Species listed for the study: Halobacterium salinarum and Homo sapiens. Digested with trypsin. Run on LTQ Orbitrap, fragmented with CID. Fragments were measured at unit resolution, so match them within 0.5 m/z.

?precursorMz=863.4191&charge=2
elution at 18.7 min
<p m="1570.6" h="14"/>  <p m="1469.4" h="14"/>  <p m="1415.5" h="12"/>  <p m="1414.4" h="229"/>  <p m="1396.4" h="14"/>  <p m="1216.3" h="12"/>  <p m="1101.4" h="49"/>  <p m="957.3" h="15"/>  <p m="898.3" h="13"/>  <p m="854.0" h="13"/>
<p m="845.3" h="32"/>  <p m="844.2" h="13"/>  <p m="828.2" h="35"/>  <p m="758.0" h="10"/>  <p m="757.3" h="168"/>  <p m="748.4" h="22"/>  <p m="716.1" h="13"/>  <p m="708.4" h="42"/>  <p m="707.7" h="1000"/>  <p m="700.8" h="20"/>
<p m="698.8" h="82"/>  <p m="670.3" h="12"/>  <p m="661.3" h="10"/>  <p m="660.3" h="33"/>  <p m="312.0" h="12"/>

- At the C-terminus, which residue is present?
  H, that is, histidine.

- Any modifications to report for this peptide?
  No modification to report.

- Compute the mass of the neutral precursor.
  1724.824 Da, where the mass equals 2 times (m/z − 1.00728).

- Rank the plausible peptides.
  VLVPTDGSEGTNEAVTH
Estimated confidence: 99%

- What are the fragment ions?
  707.7 [y(14)++]; 1414.4 [y(14)]; 757.3 [y(15)++]; 698.8 [y(14)-H2O++]; 1101.4 [y(11)]; 828.2 [y(8)]; 748.4 [y(15)-H2O++]; 1570.6 [b(16)]; 1396.4 [y(14)-H2O]; 898.3 [b(9)]; 1415.5 [y(14) iso1]

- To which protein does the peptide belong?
  UspA domain protein (VNG_1658C, Q9HPF7, Halobacterium salinarum), residues 5 to 21.

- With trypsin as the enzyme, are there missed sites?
  None were missed.

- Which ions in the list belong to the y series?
  y8, y11, y14 and y15.

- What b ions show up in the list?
  b9 and b16.